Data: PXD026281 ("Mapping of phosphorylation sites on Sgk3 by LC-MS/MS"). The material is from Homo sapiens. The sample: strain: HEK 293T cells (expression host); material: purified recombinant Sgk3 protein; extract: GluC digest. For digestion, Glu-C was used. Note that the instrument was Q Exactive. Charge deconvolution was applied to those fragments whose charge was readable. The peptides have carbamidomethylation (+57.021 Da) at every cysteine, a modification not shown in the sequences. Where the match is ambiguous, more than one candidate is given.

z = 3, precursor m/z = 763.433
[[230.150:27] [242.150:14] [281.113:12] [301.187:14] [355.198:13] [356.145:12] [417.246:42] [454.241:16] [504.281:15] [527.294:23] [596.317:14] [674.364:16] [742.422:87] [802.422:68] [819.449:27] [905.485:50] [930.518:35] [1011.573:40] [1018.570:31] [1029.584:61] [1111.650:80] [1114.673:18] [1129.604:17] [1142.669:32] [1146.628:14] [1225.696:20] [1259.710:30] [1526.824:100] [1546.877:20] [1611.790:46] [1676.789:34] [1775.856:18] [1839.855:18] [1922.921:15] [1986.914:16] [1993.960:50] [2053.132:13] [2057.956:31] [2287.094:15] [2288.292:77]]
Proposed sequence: LARADFQKVLQLYPNNKAAK (high)
PTMs: none
Elemental formula: C104H170N30O28
Calculated mass: 2287.2801 Da
Matched intensity: 53%
Backbone bonds with an ion: 9 of 19
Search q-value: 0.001
Specificity: one end was not made by the enzyme
Ion assignments:
[[230.150:27](none) [242.150:14](internal LQ) [281.113:12](none) [301.187:14](none) [355.198:13](none) [356.145:12](none) [417.246:42](none) [454.241:16](internal PNNK) [504.281:15](none) [527.294:23](b5) [596.317:14](internal PNNKAA) [674.364:16](b6) [742.422:87](y7) [802.422:68](b7) [819.449:27](none) [905.485:50](y8) [930.518:35](b8) [1011.573:40](b9-18) [1018.570:31](y9) [1029.584:61](b9) [1111.650:80](none) [1114.673:18](a10) [1129.604:17](y10-17) [1142.669:32](b10) [1146.628:14](y10) [1225.696:20](none) [1259.710:30](y11) [1526.824:100](none) [1546.877:20](b13) [1611.790:46](none) [1676.789:34](none) [1775.856:18](none) [1839.855:18](none) [1922.921:15](none) [1986.914:16](none) [1993.960:50](none) [2053.132:13](b18-18) [2057.956:31](none) [2287.094:15](none) [2288.292:77](parent)]